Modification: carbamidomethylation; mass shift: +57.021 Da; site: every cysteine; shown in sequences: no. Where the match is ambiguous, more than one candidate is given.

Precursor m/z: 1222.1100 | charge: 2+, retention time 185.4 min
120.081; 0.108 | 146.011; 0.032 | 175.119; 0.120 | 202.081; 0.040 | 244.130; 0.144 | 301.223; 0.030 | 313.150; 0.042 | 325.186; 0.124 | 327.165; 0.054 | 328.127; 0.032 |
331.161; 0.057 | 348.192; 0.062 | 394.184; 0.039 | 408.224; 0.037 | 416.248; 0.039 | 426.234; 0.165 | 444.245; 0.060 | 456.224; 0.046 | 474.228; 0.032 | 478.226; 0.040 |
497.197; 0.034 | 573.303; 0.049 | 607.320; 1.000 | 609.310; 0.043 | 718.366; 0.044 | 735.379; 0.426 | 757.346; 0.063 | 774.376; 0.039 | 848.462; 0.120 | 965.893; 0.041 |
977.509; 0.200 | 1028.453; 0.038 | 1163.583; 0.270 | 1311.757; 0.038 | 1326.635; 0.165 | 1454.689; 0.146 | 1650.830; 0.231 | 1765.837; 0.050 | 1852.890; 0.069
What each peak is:
175.119 y_1 +R
607.320 y_5
735.379 y_6 +Q
848.462 y_7 +I
977.509 y_8 +E
1163.583 y_9 +W
1326.635 y_10 +Y
1650.830 y_13 +PVQ
244.130 b_3 +SGV
331.161 b_4 +S
444.245 b_5 +L
313.150 b_4-H2O
426.234 b_5-H2O
573.303 b_6-H2O
774.376 b_8-H2O
416.248 a_5
202.081 internal-SN
325.186 internal-PVQ
348.192 internal-SLF
120.081 F immonium
Best candidate: SGVSLFSNPVQYWEIQPSTFR selected as M+1
Match probability: 80%
Lower-ranked matches: SGVSLFSN(deam)PVQYWEIQPSTFR, 10%
Source protein: Decorin (DCN, P07585) | Protein positions: 325-345 | Species: Homo sapiens

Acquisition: This one is from Homo sapiens. Experimental condition: material: prostate tissue, formalin-fixed paraffin-embedded; method: Super-SILAC spike-in standard, SAX fractionation, Q Exactive; extract: whole cell protein extract, FASP digest. The fragments were produced by HCD.